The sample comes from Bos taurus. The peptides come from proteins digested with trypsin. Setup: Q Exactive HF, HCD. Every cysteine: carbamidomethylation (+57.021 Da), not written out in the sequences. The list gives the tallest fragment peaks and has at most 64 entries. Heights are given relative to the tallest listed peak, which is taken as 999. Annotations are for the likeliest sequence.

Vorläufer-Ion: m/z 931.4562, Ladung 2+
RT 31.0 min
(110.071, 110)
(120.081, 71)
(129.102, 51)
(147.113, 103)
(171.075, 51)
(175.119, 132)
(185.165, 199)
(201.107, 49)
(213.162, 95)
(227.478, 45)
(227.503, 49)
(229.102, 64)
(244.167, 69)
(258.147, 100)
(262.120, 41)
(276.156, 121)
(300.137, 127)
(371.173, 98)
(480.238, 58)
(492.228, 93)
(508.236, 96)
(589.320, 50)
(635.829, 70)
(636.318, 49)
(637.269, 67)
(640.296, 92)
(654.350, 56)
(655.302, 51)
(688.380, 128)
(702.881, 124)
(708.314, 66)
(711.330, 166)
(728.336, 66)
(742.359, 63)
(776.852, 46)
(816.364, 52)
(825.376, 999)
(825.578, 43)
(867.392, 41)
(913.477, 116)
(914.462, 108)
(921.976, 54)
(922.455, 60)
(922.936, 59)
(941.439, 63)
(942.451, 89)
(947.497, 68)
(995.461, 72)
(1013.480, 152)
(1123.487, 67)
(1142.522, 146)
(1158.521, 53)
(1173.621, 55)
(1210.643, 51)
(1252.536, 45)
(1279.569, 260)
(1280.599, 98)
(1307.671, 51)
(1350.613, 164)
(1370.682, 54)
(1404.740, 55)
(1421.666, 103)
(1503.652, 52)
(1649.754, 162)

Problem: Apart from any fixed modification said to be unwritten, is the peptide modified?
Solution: No reportable modification.

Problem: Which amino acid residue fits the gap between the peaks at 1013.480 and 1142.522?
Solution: A residue mass of 129.043, that of glutamate (E), matches the observed gap of 129.042.

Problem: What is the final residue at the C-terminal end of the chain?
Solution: Lysine, written K.

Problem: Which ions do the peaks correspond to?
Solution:
110.071  immonium H
129.102  y1-H2O
147.113  y1
185.165  a2
201.107  PM-CO internal
213.162  b2
229.102  PM internal
258.147  y2-H2O
276.156  y2
300.137  PMA internal
371.173  PMAA internal
492.228  y4
508.236  PMAAH internal
640.296  y11++
655.302  y5
711.330  y13++
776.852  y14++
816.364  y15-H2O++
825.376  y15++
922.455  precursor-H2O++
922.936  precursor-NH3++
942.451  y8
995.461  y9-H2O
1013.480  y9
1142.522  y10
1279.569  y11
1350.613  y12
1370.682  b13
1421.666  y13
1649.754  y15

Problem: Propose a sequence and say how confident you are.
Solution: LVPMAAHEASSLYSEEK - near certain, 99%

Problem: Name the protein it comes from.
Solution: Tyrosine-protein phosphatase non-receptor type 23 (PTPN23, E1BIU7), residues 360 to 376.

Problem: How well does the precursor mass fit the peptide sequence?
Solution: From the calculated m/z, 931.4537, an error of +2.7 ppm follows.

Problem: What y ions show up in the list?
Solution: y1, y2, y4, y5, y8, y9, y10, y11, y12, y13, y14 and y15.

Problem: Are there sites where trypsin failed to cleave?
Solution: None were missed.